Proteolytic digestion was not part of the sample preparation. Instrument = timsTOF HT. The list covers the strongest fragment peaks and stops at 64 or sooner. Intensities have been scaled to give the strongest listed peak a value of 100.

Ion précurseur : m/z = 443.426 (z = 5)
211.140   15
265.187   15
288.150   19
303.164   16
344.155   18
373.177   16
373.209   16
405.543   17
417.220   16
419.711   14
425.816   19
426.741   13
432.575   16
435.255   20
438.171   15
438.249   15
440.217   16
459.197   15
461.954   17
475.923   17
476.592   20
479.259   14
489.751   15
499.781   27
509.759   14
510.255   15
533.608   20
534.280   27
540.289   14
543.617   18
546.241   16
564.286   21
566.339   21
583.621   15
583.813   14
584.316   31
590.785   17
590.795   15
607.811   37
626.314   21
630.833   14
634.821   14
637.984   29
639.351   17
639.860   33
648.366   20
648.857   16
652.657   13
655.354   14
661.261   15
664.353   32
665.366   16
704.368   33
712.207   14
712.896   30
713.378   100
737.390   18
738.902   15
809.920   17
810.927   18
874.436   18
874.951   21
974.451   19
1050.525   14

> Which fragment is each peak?
y3 +PKE at 373.21 | y7 2+ at 435.26 | y8 2+ +E at 499.78 | y9 2+ +E at 564.29 | y10 2+ +S at 607.81 | y10 3+ at 405.54 | y11 2+ +L at 664.35 | y14 2+ +GHP at 809.92 | y14 3+ at 540.29 | y15 2+ +E at 874.44 | b3 +KSS at 303.16 | y7-NH3 2+ at 426.74 | y11-H2O 2+ at 655.35 | y12-NH3 2+ at 704.37 | int RPSP at 438.25

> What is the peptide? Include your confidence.
KSSYEGHPLSEERRPSPKE
Conf.: 99%
Runners-up: none in contention

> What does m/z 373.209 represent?
m/z 373.209 is identified as y3, representing the last 3 residues (PKE), charge 1+.